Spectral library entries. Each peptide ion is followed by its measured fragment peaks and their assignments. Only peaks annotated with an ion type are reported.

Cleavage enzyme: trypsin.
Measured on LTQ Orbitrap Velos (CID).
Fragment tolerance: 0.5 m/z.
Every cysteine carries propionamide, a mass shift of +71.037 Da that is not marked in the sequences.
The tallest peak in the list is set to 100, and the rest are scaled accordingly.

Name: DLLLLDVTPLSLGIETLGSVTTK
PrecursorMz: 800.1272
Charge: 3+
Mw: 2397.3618
mz: [342.18, 455.21, 535.30, 568.41, 592.35, 593.43, 705.49, 758.45, 782.45, 783.49, 787.91, 858.70, 883.57, 895.27, 903.94, 916.26, 932.80, 935.51, 963.52, 972.80, 976.38, 1016.86, 1025.82, 1029.33, 1076.31, 1085.72]
intensity: [22, 26, 34, 25, 99, 19, 14, 16, 74, 20, 17, 15, 47, 69, 19, 54, 31, 17, 22, 100, 22, 39, 20, 52, 60, 21]
ann: ["b3", "b4", "y5", "b5", "y6", "y6 isotope", "y7", "y15++", "b7", "b7 isotope", "b15-H2O++", "y17++", "b8", "b17-H2O++", "b17++", "y18++", "b18++", "y9", "y19-H2O++ or b9-NH3", "y19++", "b19++", "b20-H2O++", "b20++", "y20++", "b21++", "y21++"]
Posterior probability: 0.99